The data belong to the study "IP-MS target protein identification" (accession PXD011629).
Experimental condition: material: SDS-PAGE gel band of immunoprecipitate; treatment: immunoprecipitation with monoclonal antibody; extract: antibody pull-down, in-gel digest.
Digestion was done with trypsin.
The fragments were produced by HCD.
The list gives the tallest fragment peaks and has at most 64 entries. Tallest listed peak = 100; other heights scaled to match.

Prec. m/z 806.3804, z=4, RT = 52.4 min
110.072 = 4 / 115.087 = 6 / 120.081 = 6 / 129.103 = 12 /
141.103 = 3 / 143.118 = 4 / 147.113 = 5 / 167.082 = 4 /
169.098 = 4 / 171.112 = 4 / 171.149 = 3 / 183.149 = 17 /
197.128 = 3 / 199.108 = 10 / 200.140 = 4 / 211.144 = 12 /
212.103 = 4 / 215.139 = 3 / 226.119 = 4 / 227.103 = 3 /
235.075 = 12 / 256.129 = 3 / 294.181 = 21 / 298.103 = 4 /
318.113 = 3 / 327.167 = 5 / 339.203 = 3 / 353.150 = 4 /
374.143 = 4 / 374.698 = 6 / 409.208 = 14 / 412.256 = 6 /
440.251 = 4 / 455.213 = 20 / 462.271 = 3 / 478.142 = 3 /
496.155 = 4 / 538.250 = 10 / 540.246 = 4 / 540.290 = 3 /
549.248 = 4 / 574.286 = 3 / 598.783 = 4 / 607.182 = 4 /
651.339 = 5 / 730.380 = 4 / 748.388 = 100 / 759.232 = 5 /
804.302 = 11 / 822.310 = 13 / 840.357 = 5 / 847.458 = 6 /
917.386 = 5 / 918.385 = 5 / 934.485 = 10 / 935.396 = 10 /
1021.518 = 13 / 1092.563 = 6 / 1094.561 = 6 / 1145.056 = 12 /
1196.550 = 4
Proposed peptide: SM(ox)TC(cam)PATGIPEDM(ox)LTHIGSVASSVPLEDFK (fairly confident)
Mods: oxidation on M2, carbamidomethylation on C4 and oxidation on M13 | Elemental formula: C137H220N34O49S3 | Calculated mass: 3221.4931 Da | Mass error: -0.2 ppm | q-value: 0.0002 | Protein: 2-oxoglutarate dehydrogenase-like, mitochondrial (OGDHL, Q9ULD0) | Measured neutral mass: 3221.492 Da | Residues the ladder does not order: S1-M2, T3-C4, P5-G8, P10-V20
Annotated peaks: imm H at 110.07 | imm F at 120.08 | y_1-H2O at 129.10 | int PA-CO at 141.10 | int GI-CO at 143.12 | y_1 at 147.11 | int PA at 169.10 | int GI at 171.11 | int IP-CO at 183.15 | int VP at 197.13 | int PE-CO at 199.11 | int IP at 211.14 | int LT at 215.14 | int PE at 227.10 | b_2 at 235.08 | y_2 at 294.18 | b_3-H2O at 318.11 | int PATG at 327.17 | y_6²⁺ at 374.70 | y_3 at 409.21 | int PATGI at 440.25 | int IPED at 455.21 | b_4-H2O at 478.14 | b_4 at 496.16 | y_4 at 538.25 | y_5 at 651.34 | y_6-H2O at 730.38 | y_6 at 748.39 | b_8-H2O at 804.30 | b_8 at 822.31 | y_7 at 847.46 | b_9-H2O at 917.39 | b_9-H2O iso1 at 918.39 | y_8 at 934.49 | b_9 at 935.40 | y_9 at 1021.52 | y_10 at 1092.56